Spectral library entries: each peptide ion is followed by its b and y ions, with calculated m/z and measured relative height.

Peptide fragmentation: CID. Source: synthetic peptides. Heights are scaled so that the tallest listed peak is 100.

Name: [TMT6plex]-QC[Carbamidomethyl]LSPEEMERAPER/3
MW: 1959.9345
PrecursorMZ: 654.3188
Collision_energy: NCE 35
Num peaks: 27
314.680 10 y5^2
358.229 8 b1
401.214 9 y3
444.721 23 y7^2
472.251 13 y4
509.243 33 y8^2
518.259 12 b2
573.764 1 y9^2
622.290 20 y10^2
628.353 6 y5
631.344 15 b3
665.806 4 y11^2
718.376 30 b4
722.348 7 y12^2
745.352 17 b10^2
757.395 2 y6
780.871 13 b11^2
802.364 22 y13^2
815.428 3 b5
829.397 6 b12^2
888.436 2 y7
893.919 100 b13^2
944.471 15 b6
1017.478 1 y8
1073.513 8 b7
1204.554 1 b8
1333.597 5 b9

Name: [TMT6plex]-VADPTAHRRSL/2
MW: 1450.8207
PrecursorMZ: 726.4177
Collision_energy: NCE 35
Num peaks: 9
329.239 3 b1
375.235 1 y3
400.276 4 b2
461.253 3 b7^2
469.270 31 y8^2
515.303 100 b3
617.354 2 b9^2
921.499 6 b7
937.533 73 y8

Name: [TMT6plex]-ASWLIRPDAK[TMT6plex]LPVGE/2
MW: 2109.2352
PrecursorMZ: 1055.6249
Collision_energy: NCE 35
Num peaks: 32
388.239 3 b2
401.203 3 y4
471.795 1 y7^2
514.287 5 y5
574.319 6 b3
577.835 4 y9^2
584.837 3 b8^2
655.885 2 y10^2
687.403 15 b4
712.427 2 y11^2
768.969 2 y12^2
798.985 58 b10^2
800.487 17 b5
855.527 74 b11^2
862.009 4 y13^2
871.545 5 y6
904.053 16 b12^2
905.525 5 y14^2
942.582 78 y7
953.588 52 b13^2
956.588 16 b6
982.098 31 b14^2
1154.662 16 y9
1168.668 100 b8
1239.705 4 b9
1310.763 7 y10
1423.847 3 y11
1536.931 3 y12
1596.963 4 b10
1710.047 9 b11
1723.010 3 y13
1810.042 3 y14

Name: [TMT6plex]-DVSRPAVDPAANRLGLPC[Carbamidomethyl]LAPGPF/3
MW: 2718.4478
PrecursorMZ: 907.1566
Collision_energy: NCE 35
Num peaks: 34
263.139 3 y2
320.160 2 y3
344.203 1 b4^2
345.197 2 b1
417.213 14 y4
428.248 1 b6^2
477.782 1 b7^2
488.250 2 y5
535.296 95 b8^2
654.859 1 b11^2
687.399 1 b4
711.881 2 b12^2
741.898 3 y14^2
761.365 2 y7
784.451 4 b5
789.931 4 b13^2
825.943 1 y16^2
846.473 2 b14^2
855.489 2 b6
858.418 6 y8
874.984 19 b15^2
883.456 2 y17^2
931.526 11 b16^2
980.052 3 b17^2
1060.068 2 b18^2
1069.584 15 b8
1116.610 8 b19^2
1138.602 11 y22^2
1141.607 2 y11
1152.128 100 b20^2
1188.136 2 y23^2
1200.655 2 b21^2
1229.165 13 b22^2
1650.878 29 y16

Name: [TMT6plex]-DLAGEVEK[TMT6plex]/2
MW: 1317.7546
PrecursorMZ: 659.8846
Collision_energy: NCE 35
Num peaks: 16
345.197 89 b1
376.276 63 y1
431.248 2 y6^2
458.281 57 b2
487.790 5 y7^2
505.318 47 y2
529.318 78 b3
586.340 28 b4
604.387 71 y3
715.382 80 b5
733.429 18 y4
790.451 100 y5
814.451 41 b6
861.488 82 y6
943.493 61 b7
974.572 61 y7

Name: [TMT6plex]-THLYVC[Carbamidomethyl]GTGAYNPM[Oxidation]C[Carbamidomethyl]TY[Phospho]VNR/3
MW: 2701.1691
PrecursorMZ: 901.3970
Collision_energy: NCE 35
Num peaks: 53
289.162 2 y2
331.218 2 b1
372.716 3 b4^2
388.230 4 y3
422.250 2 b5^2
446.673 2 y6^2
468.277 3 b2
502.265 4 b6^2
520.190 3 y7^2
530.776 3 b7^2
568.717 45 y8^2
581.361 12 b3
609.811 25 b9^2
625.738 16 y9^2
631.260 14 y4
645.329 33 b10^2
707.270 11 y10^2
726.861 42 b11^2
732.308 12 y5
742.789 4 y11^2
744.424 14 b4
771.299 7 y12^2
783.882 100 b12^2
821.823 8 y13^2
832.409 8 b13^2
843.493 30 b5
850.334 8 y14^2
892.338 25 y6
905.926 4 b14^2
930.349 4 y15^2
979.883 2 y16^2
985.942 4 b15^2
1003.523 11 b6
1036.465 6 b16^2
1039.374 6 y7
1060.545 4 b7
1061.415 4 y17^2
1117.957 2 y18^2
1136.426 68 y8
1157.980 6 b17^2
1161.592 6 b8
1186.487 2 y19^2
1207.515 14 b18^2
1218.614 5 b9
1250.469 29 y9
1264.536 10 b19^2
1289.651 9 b10
1413.533 9 y10
1452.714 10 b11
1484.570 2 y11
1541.591 2 y12
1566.757 16 b12
1642.639 2 y13

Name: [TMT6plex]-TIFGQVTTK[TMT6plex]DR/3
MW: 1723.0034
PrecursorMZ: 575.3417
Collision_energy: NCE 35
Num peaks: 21
175.119 6 y1
324.206 1 y3^2
331.218 5 b1
374.729 1 y4^2
425.253 3 y5^2
444.302 5 b2
474.787 3 y6^2
538.817 3 y7^2
567.327 7 y8^2
591.370 6 b3
640.862 7 y9^2
647.404 2 y3
648.392 3 b4
697.404 11 y10^2
717.940 7 b9^2
748.451 14 y4
775.453 100 b10^2
776.450 42 b5
849.499 3 y5
875.519 2 b6
1393.800 1 y10

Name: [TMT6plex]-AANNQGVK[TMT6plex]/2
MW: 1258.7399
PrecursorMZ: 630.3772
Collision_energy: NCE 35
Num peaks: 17
301.207 29 b1
330.716 3 y4^2
372.244 25 b2
376.276 100 y1
387.737 4 y5^2
475.344 27 y2
480.277 1 y7^2
486.287 22 b3
532.366 53 y3
600.330 43 b4
660.424 23 y4
728.389 41 b5
774.467 22 y5
785.410 37 b6
884.479 72 b7
888.510 48 y6
959.547 70 y7

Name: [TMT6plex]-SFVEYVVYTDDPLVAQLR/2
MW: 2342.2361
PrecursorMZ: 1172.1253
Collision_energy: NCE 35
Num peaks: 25
464.271 5 b2
487.299 2 y4
563.339 4 b3
564.306 1 y10^2
692.382 17 b4
796.504 100 y7
855.445 20 b5
911.531 20 y8
954.513 35 b6
1026.558 8 y9
1053.582 36 b7
1127.605 12 y10
1216.645 14 b8
1290.669 20 y11
1317.693 6 b9
1389.737 18 y12
1432.720 14 b10
1488.806 6 y13
1547.747 38 b11
1651.869 8 y14
1757.884 2 b13
1780.912 3 y15
1856.952 3 b14
1879.980 1 y16
1927.989 2 b15

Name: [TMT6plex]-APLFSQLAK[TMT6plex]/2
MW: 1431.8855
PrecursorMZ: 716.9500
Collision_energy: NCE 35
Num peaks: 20
301.207 100 b1
344.731 1 y4^2
376.276 58 y1
398.260 6 b2
447.313 75 y2
461.782 2 y6^2
511.344 23 b3
518.324 1 y7^2
560.397 43 y3
566.850 59 y8^2
658.413 29 b4
688.456 23 y4
745.445 10 b5
775.488 47 y5
873.503 15 b6
922.556 25 y6
986.587 14 b7
1035.640 4 y7
1057.624 13 b8
1132.693 77 y8

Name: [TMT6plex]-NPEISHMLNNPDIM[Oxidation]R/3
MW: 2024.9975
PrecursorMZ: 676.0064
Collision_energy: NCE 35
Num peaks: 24
344.213 6 b1
435.238 21 y3
454.245 70 b6^2
519.766 100 b7^2
560.268 3 y9^2
570.308 21 b3
576.308 45 b8^2
628.797 18 y10^2
633.329 36 b9^2
647.318 48 y5
683.393 18 b4
690.351 58 b10^2
728.855 9 y12^2
738.877 6 b11^2
761.361 24 y6
770.425 42 b5
796.390 45 b12^2
852.932 9 b13^2
875.404 45 y7
907.484 12 b6
926.450 9 b14^2
988.488 39 y8
1038.524 3 b7
1119.529 15 y9

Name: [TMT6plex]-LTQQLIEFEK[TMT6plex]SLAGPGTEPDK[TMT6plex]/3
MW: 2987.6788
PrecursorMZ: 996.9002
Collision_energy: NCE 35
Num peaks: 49
343.254 7 b1
359.203 2 y4^2
376.276 61 y1
444.302 6 b2
486.764 3 y7^2
491.303 2 y2
515.274 1 y8^2
572.361 10 b3
588.355 75 y3
700.419 25 b4
717.398 9 y4
813.503 26 b5
818.446 8 y5
829.480 18 y12^2
845.003 27 b10^2
875.467 18 y6
888.519 41 b11^2
894.001 6 y13^2
926.587 26 b6
945.061 65 b12^2
967.535 21 y14^2
972.520 45 y7
980.580 34 b13^2
1009.090 39 b14^2
1029.541 71 y8
1032.057 15 y15^2
1055.630 29 b7
1057.617 7 b15^2
1086.127 7 b16^2
1088.599 21 y16^2
1100.578 45 y9
1136.651 10 b17^2
1145.141 8 y17^2
1201.173 49 b18^2
1202.698 13 b8
1209.170 9 y18^2
1213.663 11 y10
1249.699 2 b19^2
1273.199 5 y19^2
1300.695 16 y11
1307.212 100 b20^2
1323.723 29 y20^2
1331.741 19 b9
1657.953 2 y12
1688.999 5 b10
1776.031 2 b11
1786.995 1 y13
1889.115 3 b12
1960.152 6 b13

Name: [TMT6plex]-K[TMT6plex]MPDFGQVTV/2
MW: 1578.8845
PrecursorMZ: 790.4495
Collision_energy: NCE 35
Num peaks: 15
539.312 5 b5^2
567.823 5 b6^2
587.428 7 b1
631.852 99 b7^2
650.351 3 y6
681.386 100 b8^2
718.469 10 b2
731.910 48 b9^2
862.430 4 y8
930.548 13 b4
993.471 2 y9
1077.617 3 b5
1134.638 2 b6
1262.697 4 b7
1361.765 2 b8

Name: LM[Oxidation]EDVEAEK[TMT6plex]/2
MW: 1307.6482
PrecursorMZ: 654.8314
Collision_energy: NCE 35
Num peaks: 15
261.127 17 b2
376.276 85 y1
390.169 11 b3
505.196 2 b4
505.318 81 y2
524.772 2 y7^2
576.355 100 y3
598.289 6 y8^2
604.265 45 b5
705.398 89 y4
733.307 32 b6
804.466 32 y5
919.493 6 y6
933.387 11 b8
1048.536 23 y7